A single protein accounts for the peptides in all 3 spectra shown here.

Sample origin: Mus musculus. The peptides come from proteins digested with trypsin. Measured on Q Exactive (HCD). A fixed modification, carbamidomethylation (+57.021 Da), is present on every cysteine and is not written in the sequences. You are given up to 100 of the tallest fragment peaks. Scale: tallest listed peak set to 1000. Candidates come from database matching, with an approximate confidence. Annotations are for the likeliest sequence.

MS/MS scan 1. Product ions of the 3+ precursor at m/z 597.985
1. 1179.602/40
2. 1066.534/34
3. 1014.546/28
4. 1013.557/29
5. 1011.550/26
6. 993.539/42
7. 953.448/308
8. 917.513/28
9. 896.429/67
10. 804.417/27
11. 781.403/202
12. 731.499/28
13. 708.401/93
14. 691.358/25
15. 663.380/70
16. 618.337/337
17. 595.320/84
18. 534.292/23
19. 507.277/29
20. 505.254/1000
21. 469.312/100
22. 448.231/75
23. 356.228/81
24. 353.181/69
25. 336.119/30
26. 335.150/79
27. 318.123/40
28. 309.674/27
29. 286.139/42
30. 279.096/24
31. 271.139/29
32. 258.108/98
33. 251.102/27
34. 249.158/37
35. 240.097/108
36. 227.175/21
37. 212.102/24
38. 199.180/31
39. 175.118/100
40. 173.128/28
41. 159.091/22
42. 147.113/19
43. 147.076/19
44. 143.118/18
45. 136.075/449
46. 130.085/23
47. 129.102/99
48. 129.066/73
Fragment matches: 175.118: y1, 335.150: y2, 448.231: y3, 505.254: y4, 618.337: y5, 309.674: y5^2+, 781.403: y6, 896.429: y7, 953.448: y8, 1066.534: y9, 1179.602: y10, 258.108: b2, 1011.550: b8, 318.123: y2-NH3, 240.097: b2-H2O, 353.181: b3-H2O, 595.320: b4-H2O, 708.401: b5-H2O, 993.539: b8-H2O, 199.180: int LL-CO, 227.175: int LL, 251.102: int DY-CO, 279.096: int DY, 286.139: int LGD, 336.119: int GDY, 356.228: int LK(gg), 469.312: int LK(gg)L, 136.075: imm. Y
Call: EQLK(gg)LLGDYLGLCR
ID confidence: secure, 99%
Could also be: -

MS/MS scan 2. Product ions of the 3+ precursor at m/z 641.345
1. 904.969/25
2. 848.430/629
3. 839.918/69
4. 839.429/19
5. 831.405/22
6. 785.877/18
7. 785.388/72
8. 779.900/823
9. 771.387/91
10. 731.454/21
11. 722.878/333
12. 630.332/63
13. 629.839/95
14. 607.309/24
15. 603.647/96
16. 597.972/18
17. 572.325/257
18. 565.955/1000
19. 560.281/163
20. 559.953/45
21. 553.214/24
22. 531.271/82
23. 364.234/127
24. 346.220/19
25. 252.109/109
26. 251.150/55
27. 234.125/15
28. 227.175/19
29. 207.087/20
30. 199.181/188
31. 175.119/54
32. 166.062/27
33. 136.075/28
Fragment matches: 175.119: y1, 531.271: y4, 572.325: y8^2+, 629.839: y9^2+, 722.878: y10^2+, 779.900: y11^2+, 848.430: y12^2+, 565.955: y12^3+, 904.969: y13^2+, 603.647: y13^3+, 227.175: b2, 364.234: b3, 771.387: y11-NH3^2+, 839.429: y12-H2O^2+, 839.918: y12-NH3^2+, 346.220: b3-H2O, 199.181: a2, 251.150: int IH, 252.109: int HN, 553.214: int HNWD
Call: IIHNWDLTK(gg)RPVCR
ID confidence: secure, 99%
Could also be: -

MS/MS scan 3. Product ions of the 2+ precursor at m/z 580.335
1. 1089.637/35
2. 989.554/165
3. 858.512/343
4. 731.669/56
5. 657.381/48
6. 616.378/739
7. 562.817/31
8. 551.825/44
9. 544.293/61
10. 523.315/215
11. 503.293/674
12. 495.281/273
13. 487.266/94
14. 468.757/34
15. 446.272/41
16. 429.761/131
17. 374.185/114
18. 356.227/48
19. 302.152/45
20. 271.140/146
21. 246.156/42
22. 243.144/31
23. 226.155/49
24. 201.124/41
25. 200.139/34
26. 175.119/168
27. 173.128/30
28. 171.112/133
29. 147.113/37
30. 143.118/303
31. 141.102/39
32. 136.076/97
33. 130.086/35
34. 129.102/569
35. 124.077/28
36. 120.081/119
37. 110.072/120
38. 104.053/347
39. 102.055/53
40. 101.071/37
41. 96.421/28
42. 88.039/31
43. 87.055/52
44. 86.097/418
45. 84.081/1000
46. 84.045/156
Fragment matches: 175.119: y1, 246.156: y2, 446.272: y4, 503.293: y5, 616.378: y6, 858.512: y7, 429.761: y7^2+, 989.554: y8, 495.281: y8^2+, 551.825: y9^2+, 171.112: b2, 302.152: b3, 544.293: b4, 657.381: b5, 243.144: y5-H2O^2+, 143.118: a2, 173.128: int TV-CO, 201.124: int TV, 356.227: int K(gg)L, 374.185: int MK(gg), 487.266: int LMK(gg), 86.097: imm. L/I, 104.053: imm. M
Call: GLMK(gg)LGTVAR
ID confidence: secure, 99%
Could also be: -

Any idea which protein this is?
Pleckstrin homology domain-containing family M member 1 (Plekhm1, Q7TSI1).

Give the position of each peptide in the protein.
GLMKLGTVAR (551-560), IIHNWDLTKRPVCR (889-902), EQLKLLGDYLGLCR (941-954).

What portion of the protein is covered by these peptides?
4%, that is 38 of 1074 residues.